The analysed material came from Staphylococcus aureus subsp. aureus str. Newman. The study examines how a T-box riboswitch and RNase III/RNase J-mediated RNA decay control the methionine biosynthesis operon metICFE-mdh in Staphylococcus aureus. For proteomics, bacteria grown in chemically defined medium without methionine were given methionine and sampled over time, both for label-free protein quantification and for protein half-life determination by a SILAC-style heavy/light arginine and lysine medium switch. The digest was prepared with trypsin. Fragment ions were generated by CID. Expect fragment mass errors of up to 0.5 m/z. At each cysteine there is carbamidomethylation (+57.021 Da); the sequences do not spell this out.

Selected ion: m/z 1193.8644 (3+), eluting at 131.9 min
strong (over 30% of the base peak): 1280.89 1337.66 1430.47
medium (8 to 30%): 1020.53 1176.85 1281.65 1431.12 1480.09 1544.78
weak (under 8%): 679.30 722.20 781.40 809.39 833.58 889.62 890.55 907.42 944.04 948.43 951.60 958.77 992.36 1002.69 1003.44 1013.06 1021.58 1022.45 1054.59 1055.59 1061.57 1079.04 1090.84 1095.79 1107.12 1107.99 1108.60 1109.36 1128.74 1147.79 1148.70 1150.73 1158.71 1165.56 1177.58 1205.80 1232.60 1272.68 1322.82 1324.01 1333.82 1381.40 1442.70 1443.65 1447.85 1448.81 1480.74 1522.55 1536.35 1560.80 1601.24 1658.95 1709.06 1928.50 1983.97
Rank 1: TYDLEVWLPSYNDYK[Label:13C(6)15N(2)]EISSCSNCTDFQAR[Label:13C(6)15N(4)] - 0.45; else TYDIEVWLPSYNDYK[Label:13C(6)15N(2)]EISSCSNCTDFQAR[Label:13C(6)15N(4)] - 0.45
Precursor neutral mass: 3578.571 Da
Peaks accounted for, assuming the first: 1280.89 (y21++), 1430.47 (y23++), 1480.09 (y24++), 1020.53 (b8+), 1107.12 (y18++), 1442.70 (y12+), 1013.06 (b16++), 1108.60 (y9+), 1443.65 (y12+ M+1), 1983.97 (y16+)